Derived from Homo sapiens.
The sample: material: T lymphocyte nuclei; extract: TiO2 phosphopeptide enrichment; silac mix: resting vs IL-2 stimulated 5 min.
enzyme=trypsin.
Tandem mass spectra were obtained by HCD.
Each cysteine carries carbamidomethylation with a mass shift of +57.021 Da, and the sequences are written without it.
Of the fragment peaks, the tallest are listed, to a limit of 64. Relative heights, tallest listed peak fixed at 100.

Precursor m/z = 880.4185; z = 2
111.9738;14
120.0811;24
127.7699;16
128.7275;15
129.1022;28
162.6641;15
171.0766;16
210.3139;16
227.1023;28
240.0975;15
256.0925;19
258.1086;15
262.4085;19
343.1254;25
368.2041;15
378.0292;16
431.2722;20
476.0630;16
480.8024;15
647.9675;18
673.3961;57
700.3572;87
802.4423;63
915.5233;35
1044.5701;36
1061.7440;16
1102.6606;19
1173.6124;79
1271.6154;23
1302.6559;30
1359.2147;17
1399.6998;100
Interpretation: DGTSPEEEIEIERQK (prob. 0.99)
Monoisotopic mass: 1758.8272 Da
Mass error: -2.7 ppm
Intensity explained: 65%
Backbone bonds with an ion: 8 of 14
From protein: ESF1 homolog (ESF1, Q9H501)
Protein positions: 691-705
Neutral mass: 1758.822 Da
Stretches of unproven order: D1-S4, I11-E12, R13-K15
Annotation: 129.1022 is y1-H2O | 227.1023 is int. PE | 256.0925 is b3-H2O | 343.1254 is b4-H2O | 431.2722 is y3 | 673.3961 is y5 | 700.3572 is y11^2+ | 802.4423 is y6 | 915.5233 is y7 | 1044.5701 is y8 | 1173.6124 is y9 | 1302.6559 is y10 | 1399.6998 is y11